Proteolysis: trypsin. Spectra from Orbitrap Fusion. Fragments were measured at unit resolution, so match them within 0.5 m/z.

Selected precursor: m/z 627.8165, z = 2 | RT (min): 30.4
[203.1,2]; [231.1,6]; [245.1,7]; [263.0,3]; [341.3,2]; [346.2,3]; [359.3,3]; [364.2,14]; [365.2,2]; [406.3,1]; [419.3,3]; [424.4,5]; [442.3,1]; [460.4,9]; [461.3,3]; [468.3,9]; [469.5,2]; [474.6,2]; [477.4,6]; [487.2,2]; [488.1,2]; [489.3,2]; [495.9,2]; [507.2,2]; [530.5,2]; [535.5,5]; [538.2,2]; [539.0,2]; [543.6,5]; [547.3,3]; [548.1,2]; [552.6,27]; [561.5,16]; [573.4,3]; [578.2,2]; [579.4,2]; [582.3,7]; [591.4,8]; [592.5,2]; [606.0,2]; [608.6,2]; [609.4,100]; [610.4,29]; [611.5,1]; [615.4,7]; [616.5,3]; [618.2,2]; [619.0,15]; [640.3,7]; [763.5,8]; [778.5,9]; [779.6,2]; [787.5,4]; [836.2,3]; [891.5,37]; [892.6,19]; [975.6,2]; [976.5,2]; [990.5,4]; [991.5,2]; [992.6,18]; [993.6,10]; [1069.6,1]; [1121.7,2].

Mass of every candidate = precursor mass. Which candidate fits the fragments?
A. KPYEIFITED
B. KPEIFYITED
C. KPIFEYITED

(B)
Matched b and y ions per candidate: 8 for A, 12 for B and 10 for C.

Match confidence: secure
Matched peaks: 245.1: y2-H2O, 263.0: y2, 346.2: y3-H2O, 364.2: y3, 365.2: y3 M+1, 468.3: b4, 469.5: b4 M+1, 477.4: y4, 552.6: b9-H2O^2, 561.5: b9^2, 615.4: b5, 616.5: b5 M+1, 619.0: prec-H2O^2, 640.3: y5, 778.5: b6, 779.6: b6 M+1, 787.5: y6, 891.5: b7, 892.6: b7 M+1, 992.6: b8, 993.6: b8 M+1, 1121.7: b9